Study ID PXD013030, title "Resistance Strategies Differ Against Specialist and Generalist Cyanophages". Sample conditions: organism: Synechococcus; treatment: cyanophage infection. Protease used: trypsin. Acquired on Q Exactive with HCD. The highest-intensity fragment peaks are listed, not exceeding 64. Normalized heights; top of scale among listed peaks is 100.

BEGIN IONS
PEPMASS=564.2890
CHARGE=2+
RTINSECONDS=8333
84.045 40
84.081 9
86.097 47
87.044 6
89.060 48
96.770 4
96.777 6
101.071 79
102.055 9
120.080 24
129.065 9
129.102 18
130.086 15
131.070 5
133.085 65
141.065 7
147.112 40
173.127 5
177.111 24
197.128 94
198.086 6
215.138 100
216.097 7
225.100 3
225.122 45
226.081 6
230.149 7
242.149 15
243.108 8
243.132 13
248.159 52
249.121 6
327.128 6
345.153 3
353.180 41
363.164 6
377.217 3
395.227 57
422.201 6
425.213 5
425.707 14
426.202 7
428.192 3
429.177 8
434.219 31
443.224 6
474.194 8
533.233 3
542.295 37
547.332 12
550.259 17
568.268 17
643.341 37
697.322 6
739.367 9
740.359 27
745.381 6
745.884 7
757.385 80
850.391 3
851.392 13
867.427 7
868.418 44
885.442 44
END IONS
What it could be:
- ELQNTFFTK 99%
Formula: C52H78N12O16; Calculated monoisotopic mass: 1126.5659 Da; Cleavages seen: 7 of 8; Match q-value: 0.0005; Observed mass: 1126.563 Da; Residues whose order the peaks leave open: E1-L2
Peak identities: imm(E-H2O) 84.045, imm(K-NH3) 84.081, imm(L/I) 86.097, imm(Q) 101.071, a1 102.055, imm(F) 120.080, y1-H2O 129.102, y1-NH3 130.086, y1 147.112, int NT-H2O 198.086, a2 215.138, int NT 216.097, b2-H2O 225.122, y2-H2O 230.149, int LQ 242.149, int QN 243.108, b2 243.132, y2 248.159, int TF 249.121, int NTF-H2O 345.153, b3-H2O 353.180, int NTF 363.164, y3-H2O 377.217, y3 395.227, y7-H2O^2 434.219, y7^2 443.224, y4 542.295, b5-H2O 568.268, y5 643.341, y6-H2O 739.367, y6-NH3 740.359, y6 757.385, y7-H2O 867.427, y7-NH3 868.418, y7 885.442